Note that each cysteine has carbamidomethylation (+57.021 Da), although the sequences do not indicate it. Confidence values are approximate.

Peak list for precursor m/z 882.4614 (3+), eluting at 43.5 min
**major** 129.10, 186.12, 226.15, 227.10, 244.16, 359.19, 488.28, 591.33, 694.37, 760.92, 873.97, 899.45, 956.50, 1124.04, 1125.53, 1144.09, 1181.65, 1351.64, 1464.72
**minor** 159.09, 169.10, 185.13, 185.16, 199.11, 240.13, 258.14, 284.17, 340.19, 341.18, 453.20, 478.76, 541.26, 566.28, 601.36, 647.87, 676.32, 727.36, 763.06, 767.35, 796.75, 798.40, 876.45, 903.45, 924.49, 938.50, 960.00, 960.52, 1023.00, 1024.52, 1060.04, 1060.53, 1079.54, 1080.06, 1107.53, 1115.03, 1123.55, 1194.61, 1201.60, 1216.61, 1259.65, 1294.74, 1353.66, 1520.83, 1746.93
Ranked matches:
1. KETPAAEATPEPEIPKPEEIPFPK	firm
PTMs: none
Precursor mass error: -0.5 ppm
Explained intensity: 83%
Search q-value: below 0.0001
Source protein: STI1 domain-containing protein (hip-1, G5EE04)
Location: 60-83
Protein's organism: Caenorhabditis elegans
Order not fixed by the main ion series: K1-E2, P4-A5, P10-E11, P12-E13, P15-K16, P17-E19, P21-F22, P23-K24
Peak annotations:
129.10: y1-18
169.10: internal PA
199.11: internal TP
226.15: y2-18
227.10: internal PE
240.13: b2-18
244.16: y2
258.14: b2
340.19: internal PEI
341.18: b3-18
359.19: b3
478.76: y8^2
488.28: y4
541.26: internal PAAEAT
566.28: internal PEPEI
591.33: y10^2
601.36: y5
647.87: y11^2
676.32: b13^2
694.37: internal PKPEEI
727.36: b7
760.92: y13^2
763.06: y21^3
796.75: y22^3
798.40: b8
873.97: y15^2
876.45: precursor-18^3
899.45: b9
924.49: y16^2
938.50: y8-18
956.50: y8
960.00: y17^2
1023.00: b19^2
1024.52: y18^2
1060.04: y19^2
1079.54: b20^2
1107.53: b11-18
1125.53: b11
1144.09: y21^2
1181.65: y10
1194.61: y22^2
1201.60: b22^2
1294.74: y11
1351.64: b13
1464.72: b14
1520.83: y13
1746.93: y15

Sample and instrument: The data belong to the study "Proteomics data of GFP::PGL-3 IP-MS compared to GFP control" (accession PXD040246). In terms of species, the sample is from Caenorhabditis elegans. Sample conditions: material: embryos; treatment: heat stress (26 °C); extract: GFP-Trap immunoprecipitation. The digest was prepared with trypsin. Mass spectrometer Orbitrap Exploris 480, fragmentation HCD.